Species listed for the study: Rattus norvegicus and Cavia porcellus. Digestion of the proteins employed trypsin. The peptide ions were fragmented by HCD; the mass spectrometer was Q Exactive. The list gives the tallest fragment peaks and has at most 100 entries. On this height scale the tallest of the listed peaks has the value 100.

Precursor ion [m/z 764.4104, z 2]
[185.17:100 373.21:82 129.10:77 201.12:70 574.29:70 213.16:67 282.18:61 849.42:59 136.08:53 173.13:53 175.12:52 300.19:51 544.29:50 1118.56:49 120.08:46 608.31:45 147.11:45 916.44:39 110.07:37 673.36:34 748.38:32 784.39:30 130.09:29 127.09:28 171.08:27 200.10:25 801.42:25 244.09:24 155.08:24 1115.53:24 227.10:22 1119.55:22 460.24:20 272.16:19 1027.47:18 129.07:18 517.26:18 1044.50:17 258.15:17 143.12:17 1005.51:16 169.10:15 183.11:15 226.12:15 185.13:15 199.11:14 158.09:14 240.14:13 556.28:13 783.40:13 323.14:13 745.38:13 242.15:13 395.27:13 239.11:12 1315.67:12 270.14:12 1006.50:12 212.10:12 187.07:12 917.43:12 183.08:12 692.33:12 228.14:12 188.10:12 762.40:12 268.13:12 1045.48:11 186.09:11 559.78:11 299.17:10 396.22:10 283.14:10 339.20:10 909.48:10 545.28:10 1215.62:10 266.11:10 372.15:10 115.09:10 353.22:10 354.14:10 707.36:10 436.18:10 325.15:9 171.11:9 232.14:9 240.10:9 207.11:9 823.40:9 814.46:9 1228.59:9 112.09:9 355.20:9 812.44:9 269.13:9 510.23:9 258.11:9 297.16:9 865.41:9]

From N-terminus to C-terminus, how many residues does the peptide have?
Peptide length = 15 residues.

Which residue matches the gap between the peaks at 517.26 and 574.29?
The distance between the peaks is 57.03, which fits the residue mass of glycine (G), 57.02.

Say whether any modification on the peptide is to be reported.
No.

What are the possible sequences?
VLSLAQDQVGGSPEK
Chance of being right: 0.99

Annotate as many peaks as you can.
129.10 = y1-H2O, 130.09 = y1-NH3, 147.11 = y1, 185.17 = a2, 213.16 = b2, 258.15 = y2-H2O, 272.16 = int SLA, 282.18 = b3-H2O, 300.19 = b3, 355.20 = y3-H2O, 372.15 = int QDQ, 373.21 = y3, 395.27 = b4-H2O, 460.24 = y4, 517.26 = y5, 556.28 = y6-H2O, 574.29 = y6, 673.36 = y7, 783.40 = y8-H2O, 784.39 = y8-NH3, 916.44 = y9, 1027.47 = y10-NH3, 1044.50 = y10, 1115.53 = y11, 1315.67 = y13

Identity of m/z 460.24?
m/z 460.24 corresponds to y4, i.e. the last 4 residues (SPEK), charge 1+.

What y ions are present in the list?
y1, y3, y4, y5, y6, y7, y9, y10, y11 and y13.

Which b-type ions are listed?
b2 and b3.